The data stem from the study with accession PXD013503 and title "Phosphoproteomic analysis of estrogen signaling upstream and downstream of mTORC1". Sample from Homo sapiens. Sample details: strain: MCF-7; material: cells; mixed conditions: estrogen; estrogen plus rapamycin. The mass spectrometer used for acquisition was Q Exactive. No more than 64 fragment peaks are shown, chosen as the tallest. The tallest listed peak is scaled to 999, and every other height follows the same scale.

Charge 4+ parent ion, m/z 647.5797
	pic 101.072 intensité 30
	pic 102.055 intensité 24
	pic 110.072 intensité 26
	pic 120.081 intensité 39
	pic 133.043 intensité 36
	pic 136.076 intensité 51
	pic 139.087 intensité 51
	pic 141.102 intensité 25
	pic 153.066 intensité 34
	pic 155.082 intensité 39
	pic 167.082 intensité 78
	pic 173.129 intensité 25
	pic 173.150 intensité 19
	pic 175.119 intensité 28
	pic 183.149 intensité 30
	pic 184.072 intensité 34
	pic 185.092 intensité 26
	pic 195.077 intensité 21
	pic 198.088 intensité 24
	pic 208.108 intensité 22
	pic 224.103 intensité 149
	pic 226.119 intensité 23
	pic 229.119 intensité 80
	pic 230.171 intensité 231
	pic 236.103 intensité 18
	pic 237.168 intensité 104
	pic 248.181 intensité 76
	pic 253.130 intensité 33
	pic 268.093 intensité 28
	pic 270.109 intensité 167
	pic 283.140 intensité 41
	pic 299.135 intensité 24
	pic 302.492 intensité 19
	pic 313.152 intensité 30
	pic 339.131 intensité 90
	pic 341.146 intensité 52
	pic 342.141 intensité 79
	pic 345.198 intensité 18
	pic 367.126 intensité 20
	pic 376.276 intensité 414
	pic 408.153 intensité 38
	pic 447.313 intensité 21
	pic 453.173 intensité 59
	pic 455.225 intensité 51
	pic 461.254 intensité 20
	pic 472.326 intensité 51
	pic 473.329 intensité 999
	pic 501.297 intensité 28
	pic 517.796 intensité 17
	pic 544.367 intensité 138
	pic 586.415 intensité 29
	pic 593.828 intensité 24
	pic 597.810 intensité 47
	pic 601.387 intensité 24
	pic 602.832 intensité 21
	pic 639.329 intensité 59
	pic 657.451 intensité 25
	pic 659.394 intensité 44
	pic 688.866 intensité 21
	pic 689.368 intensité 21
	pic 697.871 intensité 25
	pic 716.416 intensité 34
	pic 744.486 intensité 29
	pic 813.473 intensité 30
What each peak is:
376.276 y1+ +K(tmt)
473.329 y2+ +P
237.168 y2++
544.367 y3+ +A
659.394 y4+ +D
716.416 y5+ +G
813.473 y6+ +P
501.297 b2+ +(tmt)-RD
461.254 b6++
517.796 b7++ +I
597.810 b8++ +C(cam)
697.871 b10++ +TV
639.329 b9-H2O++
688.866 b10-H2O++
155.082 int. PG
270.109 int. PGD
341.146 int. PGDA
120.081 immonium F
133.043 immonium C(cam)
230.171 tag ion
689.368 b10-H2O++ iso1
Plausible peptides:
1. (tmt)-RDAFTTIC(cam)TVVNS(ph)PGDAPK(tmt) (0.60)
2. (tmt)-RDAFTTIC(cam)T(ph)VVNSPGDAPK(tmt) (0.40)
Localization is not certain.
Taxon: Homo sapiens
Precursor neutral mass: 2586.290 Da